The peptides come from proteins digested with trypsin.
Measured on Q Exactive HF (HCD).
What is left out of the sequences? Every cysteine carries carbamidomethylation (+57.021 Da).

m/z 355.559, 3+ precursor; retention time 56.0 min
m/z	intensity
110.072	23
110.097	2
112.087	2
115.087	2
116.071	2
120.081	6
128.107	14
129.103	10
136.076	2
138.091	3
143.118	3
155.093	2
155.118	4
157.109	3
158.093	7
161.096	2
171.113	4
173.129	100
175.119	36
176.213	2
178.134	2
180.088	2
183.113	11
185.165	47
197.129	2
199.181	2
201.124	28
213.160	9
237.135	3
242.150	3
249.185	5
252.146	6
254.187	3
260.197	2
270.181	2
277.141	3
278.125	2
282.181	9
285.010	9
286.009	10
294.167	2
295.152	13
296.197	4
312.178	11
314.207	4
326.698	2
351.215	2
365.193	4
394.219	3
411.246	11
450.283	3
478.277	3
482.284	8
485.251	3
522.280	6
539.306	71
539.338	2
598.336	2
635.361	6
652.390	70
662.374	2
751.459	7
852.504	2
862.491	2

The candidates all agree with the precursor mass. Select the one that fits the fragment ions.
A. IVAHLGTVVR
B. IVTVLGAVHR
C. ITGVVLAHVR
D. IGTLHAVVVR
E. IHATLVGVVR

Answer: B

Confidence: firm
Peak labels:
110.072	immonium H
112.087	immonium R-NH3
143.118	int(LG-CO)
157.109	y1-H2O
158.093	y1-NH3
171.113	int(LG)
173.129	int(VT-CO)
175.119	y1
183.113	int(VT-H2O)
185.165	a2
201.124	int(VT)
213.160	b2
237.135	int(VH)
242.150	int(LGA)
270.181	int(VLG)
294.167	y2-H2O
295.152	y2-NH3
296.197	b3-H2O
312.178	y2
314.207	b3
326.698	y6++
365.193	int(GAVH)
394.219	y3-NH3
411.246	y3
482.284	y4
522.280	y5-NH3
539.306	y5
635.361	y6-NH3
652.390	y6
751.459	y7
852.504	y8